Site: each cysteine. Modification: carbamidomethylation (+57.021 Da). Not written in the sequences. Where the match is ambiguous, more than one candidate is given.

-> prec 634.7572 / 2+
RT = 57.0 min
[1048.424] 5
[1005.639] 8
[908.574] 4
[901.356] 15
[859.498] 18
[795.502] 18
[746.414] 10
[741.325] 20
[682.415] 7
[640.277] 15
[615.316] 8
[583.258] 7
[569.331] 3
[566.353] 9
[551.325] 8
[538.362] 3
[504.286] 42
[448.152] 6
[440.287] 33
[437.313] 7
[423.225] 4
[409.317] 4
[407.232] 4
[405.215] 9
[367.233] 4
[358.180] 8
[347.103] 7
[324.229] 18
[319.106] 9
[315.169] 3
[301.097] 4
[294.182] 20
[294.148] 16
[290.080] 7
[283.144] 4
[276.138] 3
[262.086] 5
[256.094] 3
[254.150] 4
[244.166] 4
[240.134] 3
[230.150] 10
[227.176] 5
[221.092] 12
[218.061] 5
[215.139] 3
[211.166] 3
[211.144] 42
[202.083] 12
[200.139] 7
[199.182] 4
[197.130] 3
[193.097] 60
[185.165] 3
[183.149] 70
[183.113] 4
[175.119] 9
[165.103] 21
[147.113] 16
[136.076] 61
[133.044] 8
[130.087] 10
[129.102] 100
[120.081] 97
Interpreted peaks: 147.113 [y1 +K]; 294.182 [y2 +F]; 423.225 [y3 +E]; 583.258 [y4 +C]; 640.277 [y5 +G]; 741.325 [y6 +T]; 901.356 [y7 +C]; 1048.424 [y8 +F]; 221.092 [b2 +GY]; 129.102 [y1-H2O]; 130.087 [y1-NH3]; 405.215 [y3-H2O]; 193.097 [a2]; 301.097 [int CTG-H2O]; 319.106 [int CTG]; 347.103 [int GCE]; 448.152 [int TGCE]; 120.081 [immonium F]; 133.044 [immonium C(cam)]; 136.076 [immonium Y]
Candidate peptides:
1. GYFCTGCEFK	99%
Mods: only the fixed ones
Calculated monoisotopic mass: 1267.5002 Da
Precursor mass error: -0.3 ppm
Share of listed intensity explained: 51%
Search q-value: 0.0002
Protein match: DNA topoisomerase (traE, B1VJ64)
Order not shown by the fragments: G1-Y2
Likely interfering peptide: AKPILLEPIM(+15.99)K [z=2] - 200.139 [b2]; 294.148 [y2]; 407.232 [y3]; 504.286 [y4]; 746.414 [y6]; 859.498 [y7]

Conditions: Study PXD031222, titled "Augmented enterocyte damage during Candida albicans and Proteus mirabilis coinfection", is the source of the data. Species in the dataset: Candida albicans and Proteus mirabilis HI4320. Sample details: strain: HI4320; medium: KBM cell culture medium; treatment: none (unconditioned medium); time: 5 h. Digestion of the proteins employed trypsin. Instrument: Q Exactive HF.